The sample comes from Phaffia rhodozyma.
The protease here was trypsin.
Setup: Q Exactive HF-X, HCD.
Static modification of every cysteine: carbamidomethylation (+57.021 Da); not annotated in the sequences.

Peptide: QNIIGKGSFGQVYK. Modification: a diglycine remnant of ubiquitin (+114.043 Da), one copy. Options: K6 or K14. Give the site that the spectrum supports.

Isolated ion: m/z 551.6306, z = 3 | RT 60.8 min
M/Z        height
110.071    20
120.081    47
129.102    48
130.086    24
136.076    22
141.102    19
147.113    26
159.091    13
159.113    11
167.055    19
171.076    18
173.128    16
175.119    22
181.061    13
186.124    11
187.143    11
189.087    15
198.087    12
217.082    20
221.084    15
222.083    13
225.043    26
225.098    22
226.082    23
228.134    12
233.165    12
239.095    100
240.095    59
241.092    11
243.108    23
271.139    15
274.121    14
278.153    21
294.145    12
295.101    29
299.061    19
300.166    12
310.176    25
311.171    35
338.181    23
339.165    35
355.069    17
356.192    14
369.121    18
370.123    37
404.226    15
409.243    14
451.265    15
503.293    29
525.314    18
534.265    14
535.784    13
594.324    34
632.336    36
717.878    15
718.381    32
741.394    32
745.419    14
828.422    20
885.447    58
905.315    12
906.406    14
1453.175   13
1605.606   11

The modification is placed on K6, which gives QNIIGK(+114.04)GSFGQVYK. Putting the modification on K6 matches y_5 at 594.324, y_6 at 741.394 and y_8 at 885.447; putting it on K14 does not.

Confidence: 0.99
Assigned peaks: 147.113 y_1; 310.176 y_2; 409.243 y_3; 594.324 y_5; 741.394 y_6; 828.422 y_7; 885.447 y_8; 243.108 b_2; 356.192 b_3; 129.102 y_1-H2O; 130.086 y_1-NH3; 225.098 b_2-H2O; 226.082 b_2-NH3; 338.181 b_3-H2O; 339.165 b_3-NH3; 451.265 b_4-H2O; 404.226 b_7-H2O++; 534.265 internal K(+114.04)GSF; 120.081 Imm-F; 136.076 Imm-Y